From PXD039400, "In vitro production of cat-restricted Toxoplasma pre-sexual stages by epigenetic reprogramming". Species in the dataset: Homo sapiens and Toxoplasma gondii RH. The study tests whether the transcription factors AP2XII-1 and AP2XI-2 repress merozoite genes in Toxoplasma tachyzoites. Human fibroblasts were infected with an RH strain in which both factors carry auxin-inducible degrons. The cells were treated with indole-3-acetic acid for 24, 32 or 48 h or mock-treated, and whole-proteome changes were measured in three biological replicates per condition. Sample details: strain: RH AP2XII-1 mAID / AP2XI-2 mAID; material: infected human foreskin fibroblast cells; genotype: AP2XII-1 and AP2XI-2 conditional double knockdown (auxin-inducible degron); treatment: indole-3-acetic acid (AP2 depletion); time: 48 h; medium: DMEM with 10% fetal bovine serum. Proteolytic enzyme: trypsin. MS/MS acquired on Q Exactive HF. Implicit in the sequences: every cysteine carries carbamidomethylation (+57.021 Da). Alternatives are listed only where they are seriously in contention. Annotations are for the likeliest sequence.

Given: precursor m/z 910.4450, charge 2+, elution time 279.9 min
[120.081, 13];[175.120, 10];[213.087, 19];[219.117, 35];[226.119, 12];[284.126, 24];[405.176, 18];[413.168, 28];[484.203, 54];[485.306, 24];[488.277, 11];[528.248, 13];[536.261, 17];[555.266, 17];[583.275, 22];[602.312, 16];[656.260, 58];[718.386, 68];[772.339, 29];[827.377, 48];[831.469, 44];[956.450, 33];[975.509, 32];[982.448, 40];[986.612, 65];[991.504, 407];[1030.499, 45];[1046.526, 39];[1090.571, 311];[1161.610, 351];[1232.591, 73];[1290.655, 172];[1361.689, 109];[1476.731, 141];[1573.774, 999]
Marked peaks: 175.120 y1 +R, 488.277 y4 +EAL, 718.386 y6 +MV, 831.469 y7 +I, 991.504 y8 +C, 1090.571 y9 +V, 1161.610 y10 +A, 1290.655 y11 +E, 1361.689 y12 +A, 1476.731 y13 +D, 1573.774 y14 +P, 219.117 a2, 213.087 internal PD, 284.126 internal PDA, 413.168 internal PDAE, 484.203 internal PDAEA, 583.275 internal PDAEAV
Shortlist:
  M[+15.9949]VPDAEAVCIMVEALR | 99%
PTMs: oxidation on M1
Chemical formula: C76H130N20O25S3
Mass error: +4.2 ppm
Matched intensity: 83%
Measured neutral mass: 1818.875 Da